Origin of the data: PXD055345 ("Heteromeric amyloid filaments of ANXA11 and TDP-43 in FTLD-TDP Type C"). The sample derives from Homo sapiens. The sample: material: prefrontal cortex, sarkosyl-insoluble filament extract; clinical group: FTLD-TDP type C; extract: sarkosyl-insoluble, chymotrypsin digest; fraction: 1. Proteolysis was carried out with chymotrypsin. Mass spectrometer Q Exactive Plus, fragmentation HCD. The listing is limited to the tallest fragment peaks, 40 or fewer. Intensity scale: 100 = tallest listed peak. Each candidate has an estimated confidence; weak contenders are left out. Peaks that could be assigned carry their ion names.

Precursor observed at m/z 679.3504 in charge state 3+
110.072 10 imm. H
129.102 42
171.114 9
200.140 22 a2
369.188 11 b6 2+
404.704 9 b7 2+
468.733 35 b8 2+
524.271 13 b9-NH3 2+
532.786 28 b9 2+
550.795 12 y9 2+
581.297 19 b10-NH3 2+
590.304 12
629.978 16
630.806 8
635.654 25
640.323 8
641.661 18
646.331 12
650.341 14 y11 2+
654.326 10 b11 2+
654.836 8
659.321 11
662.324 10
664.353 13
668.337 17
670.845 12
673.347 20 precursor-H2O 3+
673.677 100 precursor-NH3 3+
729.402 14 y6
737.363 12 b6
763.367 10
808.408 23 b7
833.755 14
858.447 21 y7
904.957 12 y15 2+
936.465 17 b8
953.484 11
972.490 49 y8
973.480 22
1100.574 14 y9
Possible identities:
  NLERSHAQKNENARQQL (probable)
Formula: C82H138N32O29
Monoisotopic mass: 2035.0307 Da
Precursor error: -0.7 ppm
Intensity explained: 62%
Cleavages seen: 7 of 16
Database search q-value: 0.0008
From protein: Myosin-9 (MYH9, P35579)
Organism: Homo sapiens
Observed mass: 2035.029 Da
Order not shown by the fragments: N1-L2, E3-H6, N12-L17